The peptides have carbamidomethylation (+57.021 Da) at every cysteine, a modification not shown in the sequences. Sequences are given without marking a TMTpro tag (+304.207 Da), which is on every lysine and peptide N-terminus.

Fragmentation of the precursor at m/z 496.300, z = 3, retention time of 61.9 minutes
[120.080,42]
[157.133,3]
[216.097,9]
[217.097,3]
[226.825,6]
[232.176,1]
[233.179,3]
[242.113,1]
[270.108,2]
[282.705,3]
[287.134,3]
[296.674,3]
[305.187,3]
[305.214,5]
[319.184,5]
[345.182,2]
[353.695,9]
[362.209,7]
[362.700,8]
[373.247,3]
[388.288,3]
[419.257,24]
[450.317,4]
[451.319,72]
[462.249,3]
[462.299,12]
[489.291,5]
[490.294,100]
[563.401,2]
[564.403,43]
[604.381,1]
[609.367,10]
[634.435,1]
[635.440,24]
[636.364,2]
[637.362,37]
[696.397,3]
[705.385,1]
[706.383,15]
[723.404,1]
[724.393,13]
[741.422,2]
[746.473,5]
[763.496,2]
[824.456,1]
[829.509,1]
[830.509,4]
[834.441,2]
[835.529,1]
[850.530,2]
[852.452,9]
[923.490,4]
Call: NAFSQALK (near certain, 99%)
Monoisotopic mass: 1485.8801 Da
Intensity explained: 83%
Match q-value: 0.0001
Observed mass: 1485.878 Da
Identified fragments: y1 +K 451.319, y2 +L 564.403, y2(2+) 282.705, y3 +A 635.440, y4 +Q 763.496, y5 +S 850.530, b1 +N 419.257, b2 +A 490.294, b3 +F 637.362, b4 +S 724.393, b5 +Q 852.452, b6 +A 923.490, y4-NH3 746.473, b4-H2O 706.383, b5-H2O 834.441, a2 462.299, a3 609.367, a4 696.397, a5 824.456, internal-SQ 216.097, internal-SQA 287.134, immonium F 120.080, whole tag 305.214

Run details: The peptides result from digestion with trypsin. The measurements were made on Orbitrap Fusion Lumos.